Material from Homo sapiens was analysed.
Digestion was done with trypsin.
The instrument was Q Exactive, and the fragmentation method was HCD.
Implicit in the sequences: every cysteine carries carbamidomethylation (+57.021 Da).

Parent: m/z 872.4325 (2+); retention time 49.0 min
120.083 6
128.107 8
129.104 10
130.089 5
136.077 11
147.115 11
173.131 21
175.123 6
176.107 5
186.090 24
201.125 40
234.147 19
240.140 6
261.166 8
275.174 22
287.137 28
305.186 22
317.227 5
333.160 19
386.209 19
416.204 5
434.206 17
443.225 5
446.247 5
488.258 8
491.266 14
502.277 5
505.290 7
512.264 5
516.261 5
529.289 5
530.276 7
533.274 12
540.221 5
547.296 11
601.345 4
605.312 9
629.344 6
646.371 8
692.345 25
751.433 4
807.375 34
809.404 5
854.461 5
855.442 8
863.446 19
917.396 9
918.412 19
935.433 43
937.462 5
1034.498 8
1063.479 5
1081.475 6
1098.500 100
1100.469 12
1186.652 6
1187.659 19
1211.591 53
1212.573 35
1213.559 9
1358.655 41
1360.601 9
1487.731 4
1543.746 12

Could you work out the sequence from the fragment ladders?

The 2+ precursor at m/z 872.4325 corresponds to a neutral mass of 1742.850 Da.

With water plus a proton (19.018) as the starting point, the y ladder from the C-terminus reads:
y1 147.115: +128.097 = K
y2 234.147: +87.032 = S
y3 305.186: +71.039 = A
y4 491.266: +186.080 = W
y5 605.312: +114.046 = N
y6 692.345: +87.033 = S
y7 807.375: +115.030 = D
y8 935.433: +128.058 = Q
y9 1098.500: +163.067 = Y
y10 1211.591: +113.091 = L/I
y11 1358.655: +147.064 = F
y13 1543.746: +185.091 = perhaps A + N, or G + Q (order unknown)
Last y ion to whole peptide (MH+): 200.11 = perhaps L/I + S, or T + V (order unknown)

Starting from a proton (1.007), the b series reads from the N-terminus:
b2 201.125: +200.118 = perhaps L/I + S, or T + V (order unknown)
b4 386.209: +185.084 = perhaps A + N, or G + Q (order unknown)
b5 533.274: +147.065 = F
b6 646.371: +113.097 = L/I

From these steps alone: <gap 200.118><gap 185.084>FLYQDSNWASK. Mass does not tell L from I, so L stands for either.

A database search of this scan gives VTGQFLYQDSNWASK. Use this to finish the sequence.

- VT: calculated 200.116, observed 200.118
- GQ: calculated 185.080, observed 185.084
The peptide's calculated mass is 1742.826 Da.

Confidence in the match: 99%
Annotated peaks: immonium F at 120.083 | y(1)-H2O+ at 129.104 | y(1)-NH3+ at 130.089 | immonium Y at 136.077 | y(1)+ at 147.115 | a(2)+ at 173.131 | int(GQ) at 186.090 | b(2)+ at 201.125 | y(2)+ at 234.147 | b(3)-H2O+ at 240.140 | int(TGQ) at 287.137 | y(3)+ at 305.186 | int(GQF) at 333.160 | b(4)+ at 386.209 | int(TGQF) at 434.206 | int(GQFL) at 446.247 | y(4)+ at 491.266 | b(5)+ at 533.274 | y(5)+ at 605.312 | b(6)-NH3+ at 629.344 | b(6)+ at 646.371 | y(6)+ at 692.345 | y(7)+ at 807.375 | y(8)-NH3+ at 918.412 | y(8)+ at 935.433 | b(9)-H2O+ at 1034.498 | y(9)-NH3+ at 1081.475 | y(9)+ at 1098.500 | y(10)+ at 1211.591 | y(11)+ at 1358.655 | y(13)+ at 1543.746